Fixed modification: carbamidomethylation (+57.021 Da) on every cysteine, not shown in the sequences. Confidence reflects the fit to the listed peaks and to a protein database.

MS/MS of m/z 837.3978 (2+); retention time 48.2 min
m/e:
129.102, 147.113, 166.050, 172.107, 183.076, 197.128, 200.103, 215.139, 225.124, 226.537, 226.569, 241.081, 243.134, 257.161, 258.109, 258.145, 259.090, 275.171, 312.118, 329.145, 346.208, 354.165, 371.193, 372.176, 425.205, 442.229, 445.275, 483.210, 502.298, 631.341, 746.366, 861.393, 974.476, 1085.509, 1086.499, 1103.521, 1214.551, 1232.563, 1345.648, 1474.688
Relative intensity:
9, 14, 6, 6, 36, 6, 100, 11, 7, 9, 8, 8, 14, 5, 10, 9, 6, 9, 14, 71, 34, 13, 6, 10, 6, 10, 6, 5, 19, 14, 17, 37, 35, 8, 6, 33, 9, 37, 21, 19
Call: AQELEELDDEGVAQK, almost certain, 99%
Molecular formula: C69H112N18O30
Monoisotopic mass: 1672.7792 Da
Precursor mass error: +1.1 ppm
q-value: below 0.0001
From protein: CTP synthase (pyrG, H9UB52)
Species: Fervidobacterium pennivorans
Specificity: one end was not made by the enzyme
Order taken from the database: A1-Q2
Explained peaks: y1-H2O 129.102; y1 147.113; a2 172.107; b2-NH3 183.076; b2 200.103; internal EL-CO 215.139; internal EL-H2O 225.124; internal EE-H2O 241.081; internal EL 243.134; y2-H2O 257.161; internal QE 258.109; y2-NH3 258.145; internal EE 259.090; y2 275.171; b3-NH3 312.118; b3 329.145; y3 346.208; internal ELE-H2O 354.165; internal QEL 371.193; internal ELE 372.176; b4-NH3 425.205; b4 442.229; y4 445.275; y5 502.298; y6 631.341; y7 746.366; y8 861.393; y9 974.476; y10-H2O 1085.509; y10-NH3 1086.499; y10 1103.521; y11-H2O 1214.551; y11 1232.563; y12 1345.648; y13 1474.688

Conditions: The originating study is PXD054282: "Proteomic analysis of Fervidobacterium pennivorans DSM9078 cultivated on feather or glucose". organism=Fervidobacterium pennivorans DSM 9078. Sample conditions: strain: DSM 9078; genome: CP003260. Digested with trypsin. Tandem mass spectra were obtained on Orbitrap Exploris 480.